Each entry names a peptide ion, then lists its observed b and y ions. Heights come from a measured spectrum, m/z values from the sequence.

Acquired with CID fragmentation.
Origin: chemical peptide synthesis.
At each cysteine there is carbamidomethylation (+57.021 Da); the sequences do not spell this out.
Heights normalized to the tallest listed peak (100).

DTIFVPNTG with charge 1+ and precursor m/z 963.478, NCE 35
330.17/3.0 [b3] | 388.18/100.0 [y4] | 477.23/9.0 [b4] | 487.25/9.0 [y5] | 576.30/41.0 [b5] | 634.32/9.0 [y6] | 673.36/1.0 [b6] | 747.40/2.0 [y7] |
787.40/2.0 [b7] | 888.45/20.0 [b8]

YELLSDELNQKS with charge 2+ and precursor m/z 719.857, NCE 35
234.14/6.5 [y2] | 293.11/41.9 [b2] | 359.69/12.9 [y6++] | 362.20/9.7 [y3] | 406.20/41.9 [b3] | 417.20/3.2 [y7++] | 460.72/4.8 [y8++] | 476.25/38.7 [y4] |
517.26/3.2 [y9++] | 519.28/24.2 [b4] | 573.80/14.5 [y10++] | 589.33/21.0 [y5] | 606.31/16.1 [b5] | 638.33/1.6 [y11++] | 667.34/91.9 [b11++] | 833.40/32.3 [y7] |
850.38/16.1 [b7] | 920.43/100.0 [y8] | 963.47/33.9 [b8] | 1033.52/37.1 [y9] | 1077.51/8.1 [b9] | 1146.60/38.7 [y10] | 1205.57/27.4 [b10]

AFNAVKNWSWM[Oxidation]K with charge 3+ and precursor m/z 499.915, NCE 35
219.11/8.0 [b2] | 333.16/2.0 [b3] | 377.17/1.0 [y5++] | 404.19/4.0 [b4] | 434.19/2.0 [y6++] | 466.24/5.0 [b8++] | 480.23/5.0 [y3] | 547.78/15.0 [y8++] |
567.26/6.0 [y4] | 583.29/15.0 [y9++] | 631.36/7.0 [b6] | 640.32/100.0 [y10++] | 676.32/2.0 [b11++] | 713.85/3.0 [y11++] | 745.40/1.0 [b7] | 753.34/1.0 [y5] |
867.38/1.0 [y6]

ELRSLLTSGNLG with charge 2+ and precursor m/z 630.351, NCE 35
189.12/1.0 [y2] | 360.19/2.0 [y4] | 399.24/2.0 [b3] | 447.22/7.0 [y5] | 486.27/1.0 [b4] | 536.29/15.0 [b10++] | 548.27/13.0 [y6] | 565.83/1.0 [y11++] |
592.84/100.0 [b11++] | 599.35/9.0 [b5] | 661.35/4.0 [y7] | 712.44/18.0 [b6] | 813.48/14.0 [b7] | 861.47/2.0 [y9] | 900.51/5.0 [b8] | 957.54/6.0 [b9] |
1017.57/7.0 [y10] | 1071.58/12.0 [b10]

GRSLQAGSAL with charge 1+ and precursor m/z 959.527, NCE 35
301.16/9.5 [b3] | 414.25/19.0 [b4] | 542.30/33.3 [b5] | 546.29/4.8 [y6] | 613.34/19.0 [b6] | 659.37/4.8 [y7] | 670.36/19.0 [b7] | 757.40/33.3 [b8] |
828.43/100.0 [b9] | 902.51/4.8 [y9]

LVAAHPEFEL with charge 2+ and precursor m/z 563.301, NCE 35
213.16/20.0 [b2] | 261.14/4.0 [y2] | 284.20/4.0 [b3] | 355.23/3.0 [b4] | 359.70/1.0 [b7++] | 408.21/5.0 [y3] | 433.23/4.0 [b8++] | 457.22/3.0 [y8++] |
492.29/19.0 [b5] | 497.75/65.0 [b9++] | 506.76/11.0 [y9++] | 537.26/4.0 [y4] | 634.31/17.0 [y5] | 718.39/12.0 [b7] | 771.37/9.0 [y6] | 842.40/8.0 [y7] |
865.46/27.0 [b8] | 913.44/100.0 [y8] | 994.50/62.0 [b9] | 1012.51/5.0 [y9]

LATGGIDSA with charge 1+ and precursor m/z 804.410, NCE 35
286.18/3.0 [b3] | 343.20/7.0 [b4] | 400.22/16.0 [b5] | 405.20/2.0 [y4] | 462.22/4.0 [y5] | 513.30/50.0 [b6] | 519.24/14.0 [y6] | 620.29/100.0 [y7] |
628.33/69.0 [b7] | 691.33/6.0 [y8] | 715.36/49.0 [b8]

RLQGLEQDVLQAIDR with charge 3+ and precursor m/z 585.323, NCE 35
175.12/3.0 [y1] | 270.19/1.0 [b2] | 290.15/20.0 [y2] | 301.67/4.0 [y5++] | 349.20/4.0 [b6++] | 358.21/14.0 [y6++] | 398.25/5.0 [b3] | 403.23/37.0 [y3] |
407.74/4.0 [y7++] | 413.23/3.0 [b7++] | 455.27/3.0 [b4] | 465.26/2.0 [y8++] | 470.75/20.0 [b8++] | 474.27/45.0 [y4] | 520.28/100.0 [b9++] | 529.29/5.0 [y9++] |
568.36/24.0 [b5] | 576.82/44.0 [b10++] | 602.33/49.0 [y5] | 640.85/32.0 [b11++] | 676.37/93.0 [b12++] | 678.86/1.0 [y12++] | 697.40/9.0 [b6] | 715.41/58.0 [y6] |
732.91/50.0 [b13++] | 790.43/20.0 [b14++] | 814.48/5.0 [y7] | 825.46/3.0 [b7] | 929.51/5.0 [y8] | 940.48/10.0 [b8] | 1039.55/15.0 [b9] | 1152.64/4.0 [b10]

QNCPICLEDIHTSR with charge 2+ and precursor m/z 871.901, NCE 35
262.15/5.7 [y2] | 363.20/25.7 [y3] | 403.14/20.0 [b3] | 485.75/2.9 [y8++] | 500.19/80.0 [b4] | 613.34/94.3 [y5] | 670.84/68.6 [y11++] | 728.37/68.6 [y6] |
741.33/5.7 [b12++] | 750.85/68.6 [y12++] | 773.31/8.6 [b6] | 784.85/2.9 [b13++] | 807.87/11.4 [y13++] | 857.41/51.4 [y7] | 886.39/2.9 [b7] | 970.50/48.6 [y8] |
1015.43/5.7 [b8] | 1130.46/100.0 [b9] | 1243.54/20.0 [b10] | 1340.66/77.1 [y11] | 1380.60/8.6 [b11] | 1500.69/11.4 [y12] | 1568.68/2.9 [b13]

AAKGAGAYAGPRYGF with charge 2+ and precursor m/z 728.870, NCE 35
271.18/2.0 [b3] | 328.20/5.0 [b4] | 381.20/2.0 [b9++] | 386.17/2.0 [y3] | 399.24/12.0 [b5] | 456.26/6.0 [b6] | 465.73/2.0 [y8++] | 501.25/1.0 [y9++] |
527.29/13.0 [b7] | 536.29/6.0 [b12++] | 617.82/7.0 [b13++] | 639.32/18.0 [y5] | 646.33/7.0 [b14++] | 657.83/100.0 [y13++] | 690.36/14.0 [b8] | 693.35/11.0 [y14++] |
696.35/47.0 [y6] | 761.39/17.0 [b9] | 767.38/37.0 [y7] | 818.42/9.0 [b10] | 930.45/43.0 [y8] | 1001.48/15.0 [y9] | 1058.51/48.0 [y10] | 1071.57/2.0 [b12] |
1129.54/18.0 [y11] | 1186.56/68.0 [y12] | 1314.66/2.0 [y13]

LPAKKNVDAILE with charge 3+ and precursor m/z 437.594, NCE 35
148.06/7.0 [y1] | 261.14/3.0 [y2] | 525.82/16.0 [b10++] | 582.36/100.0 [b11++]

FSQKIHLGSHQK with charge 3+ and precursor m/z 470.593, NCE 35
147.11/3.0 [y1] | 235.11/11.0 [b2] | 275.17/5.0 [y2] | 335.19/15.0 [y6++] | 363.17/2.0 [b3] | 371.21/18.0 [b6++] | 403.72/12.0 [y7++] | 412.23/3.0 [y3] |
427.75/28.0 [b7++] | 456.26/5.0 [b8++] | 460.26/11.0 [y8++] | 491.26/2.0 [b4] | 499.26/6.0 [y4] | 524.31/13.0 [y9++] | 556.28/50.0 [y5] | 568.30/20.0 [b10++] |
588.34/21.0 [y10++] | 604.35/6.0 [b5] | 632.33/100.0 [b11++] | 669.37/23.0 [y6] | 741.40/11.0 [b6] | 806.43/4.0 [y7] | 919.51/3.0 [y8]

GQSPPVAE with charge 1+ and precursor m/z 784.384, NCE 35
415.22/3.0 [y4] | 512.27/100.0 [y5] | 566.29/39.0 [b6] | 599.30/46.0 [y6] | 637.33/72.0 [b7]

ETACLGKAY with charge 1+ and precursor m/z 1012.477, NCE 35
381.21/5.0 [y3] | 438.23/14.0 [y4] | 462.17/3.0 [b4] | 551.32/6.0 [y5] | 575.25/10.0 [b5] | 632.27/9.0 [b6] | 711.35/11.0 [y6] | 760.37/22.0 [b7] |
782.39/9.0 [y7] | 831.40/100.0 [b8] | 883.43/11.0 [y8]